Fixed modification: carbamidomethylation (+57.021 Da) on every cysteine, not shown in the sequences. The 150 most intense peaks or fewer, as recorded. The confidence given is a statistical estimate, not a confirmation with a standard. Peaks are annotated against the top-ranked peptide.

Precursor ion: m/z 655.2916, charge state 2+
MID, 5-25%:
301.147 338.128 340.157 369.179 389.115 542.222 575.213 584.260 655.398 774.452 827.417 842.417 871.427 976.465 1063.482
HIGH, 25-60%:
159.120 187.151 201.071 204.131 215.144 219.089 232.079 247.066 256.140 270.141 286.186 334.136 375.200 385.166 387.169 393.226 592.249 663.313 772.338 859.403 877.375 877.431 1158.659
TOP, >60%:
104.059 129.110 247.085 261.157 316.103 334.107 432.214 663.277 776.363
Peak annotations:
| m/z | ion |
|---|---|
| 204.13 | y2 +GK |
| 261.16 | y3 +G |
| 375.20 | y4 +N |
| 432.21 | y5 +G |
| 592.25 | y6 +C |
| 663.28 | y7 +A |
| 776.36 | y8 +L |
| 877.43 | y9 +T |
| 334.11 | b3 +MDS |
| 575.21 | y6-NH3 |
| 859.40 | y9-H2O |
Top candidate: MDSVTLACGNGGK, confident, 99%
Calculated mass: 1308.5802 Da
Mass error: -8.8 ppm
Explained intensity: 31%
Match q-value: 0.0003
Neutral mass: 1308.569 Da

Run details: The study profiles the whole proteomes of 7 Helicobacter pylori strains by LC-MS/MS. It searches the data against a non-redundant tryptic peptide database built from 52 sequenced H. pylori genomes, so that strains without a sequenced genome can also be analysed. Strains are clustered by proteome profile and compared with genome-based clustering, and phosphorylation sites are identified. Sample conditions: organism: Helicobacter pylori. Proteins were subjected to digestion with trypsin.